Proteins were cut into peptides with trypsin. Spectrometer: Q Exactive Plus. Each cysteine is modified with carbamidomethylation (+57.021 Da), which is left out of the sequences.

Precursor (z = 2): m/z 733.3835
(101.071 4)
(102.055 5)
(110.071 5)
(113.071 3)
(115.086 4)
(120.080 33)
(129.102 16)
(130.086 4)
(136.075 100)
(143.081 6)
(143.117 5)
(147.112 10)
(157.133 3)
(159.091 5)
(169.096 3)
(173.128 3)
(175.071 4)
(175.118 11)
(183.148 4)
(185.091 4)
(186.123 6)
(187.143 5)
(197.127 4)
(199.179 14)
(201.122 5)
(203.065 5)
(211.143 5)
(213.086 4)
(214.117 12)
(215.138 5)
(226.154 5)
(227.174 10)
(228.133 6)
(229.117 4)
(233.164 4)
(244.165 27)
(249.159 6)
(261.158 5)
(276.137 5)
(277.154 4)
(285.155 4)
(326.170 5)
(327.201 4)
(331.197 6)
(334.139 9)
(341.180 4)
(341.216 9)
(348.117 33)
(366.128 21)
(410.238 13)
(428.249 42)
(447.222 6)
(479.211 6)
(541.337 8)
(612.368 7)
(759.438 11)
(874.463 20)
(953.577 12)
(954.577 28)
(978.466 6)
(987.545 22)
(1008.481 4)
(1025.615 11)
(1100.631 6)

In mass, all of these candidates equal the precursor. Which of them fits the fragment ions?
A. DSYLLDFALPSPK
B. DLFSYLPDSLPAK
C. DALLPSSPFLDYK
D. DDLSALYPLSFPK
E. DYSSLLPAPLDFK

Chosen: A (DSYLLDFALPSPK). Matched b and y ion counts: 13 for A, 2 for B, 1 for C, 2 for D and 3 for E.

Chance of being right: 99%
Peak labels:
| m/z | ion |
|---|---|
| 136.075 | imm Y |
| 428.249 | y4 |
| 348.117 | b3-H2O |
| 120.080 | imm F |
| 244.165 | y2 |
| 987.545 | y9 |
| 366.128 | b3 |
| 874.463 | y8 |
| 129.102 | y1-H2O |
| 199.179 | int LL-CO |
| 410.238 | y4-H2O |
| 759.438 | y7 |
| 147.112 | y1 |
| 227.174 | int LL |
| 334.139 | int DFA |
| 541.337 | y5 |
| 612.368 | y6 |
| 1100.631 | y10 |
| 447.222 | int LDFA |
| 479.211 | b4 |
| 331.197 | y3 |
| 249.159 | int YL-CO |
| 201.122 | int LD-CO |
| 226.154 | y2-H2O |
| 211.143 | int LP |
| 203.065 | b2 |
| 183.148 | int LP-CO |
| 277.154 | int YL |
| 175.071 | a2 |
| 185.091 | int PS |
| 130.086 | y1-NH3 |
| 229.117 | int LD |